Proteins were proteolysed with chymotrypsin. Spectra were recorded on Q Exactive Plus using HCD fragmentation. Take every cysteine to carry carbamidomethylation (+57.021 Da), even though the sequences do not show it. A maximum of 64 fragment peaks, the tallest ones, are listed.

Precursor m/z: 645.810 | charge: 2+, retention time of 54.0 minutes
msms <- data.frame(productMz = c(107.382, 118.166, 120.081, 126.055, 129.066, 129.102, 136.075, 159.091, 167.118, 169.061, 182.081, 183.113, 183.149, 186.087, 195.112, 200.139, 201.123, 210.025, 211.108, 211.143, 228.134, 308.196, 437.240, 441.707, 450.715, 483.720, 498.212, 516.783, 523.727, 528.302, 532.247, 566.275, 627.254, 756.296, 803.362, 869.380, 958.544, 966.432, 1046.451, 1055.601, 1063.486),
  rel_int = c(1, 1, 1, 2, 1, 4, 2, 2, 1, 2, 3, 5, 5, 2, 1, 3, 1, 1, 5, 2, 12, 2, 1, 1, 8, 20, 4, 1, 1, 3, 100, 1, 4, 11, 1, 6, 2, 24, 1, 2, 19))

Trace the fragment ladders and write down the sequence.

Charge 2+ and m/z 645.810 put the neutral mass of the precursor at 1289.605 Da.

y ions read from the C-terminal end; the starting point is water plus a proton (19.018):
y1 182.081: +163.063 = Y
y3 498.212: +316.131 = perhaps C(+57.02) + R (order unknown)
y4 627.254: +129.042 = E
y5 756.296: +129.042 = E
y6 869.380: +113.084 = L/I
y7 966.432: +97.052 = P
y8 1063.486: +97.054 = P
From the final y ion to the full peptide (MH+): 227.13 = perhaps A + R, or L/I + N, or Q + V (order unknown)

Reading, N- to C-terminus: [227.13]PPLEE[316.131]Y (unresolved stretches are given as masses). Any L could be I.

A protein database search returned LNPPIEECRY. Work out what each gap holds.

227.13 Da is LN, whose residues add up to 227.127.
316.131 Da is C(+57.02)R, whose residues add up to 316.132.
Total: 1289.607 Da calculated, 1289.605 Da from the precursor.

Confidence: very strong, 99%
Peak assignments: 136.075 (immonium Y); 167.118 (int(PP-CO)); 182.081 (y1); 183.149 (int(PI-CO)); 195.112 (int(PP)); 200.139 (a2); 211.108 (b2-NH3); 211.143 (int(PI)); 228.134 (b2); 308.196 (int(PPI)); 437.240 (int(PPIE)); 483.720 (y7(2+)); 498.212 (y3); 532.247 (y8(2+)); 627.254 (y4); 756.296 (y5); 869.380 (y6); 966.432 (y7); 1046.451 (y8-NH3); 1063.486 (y8)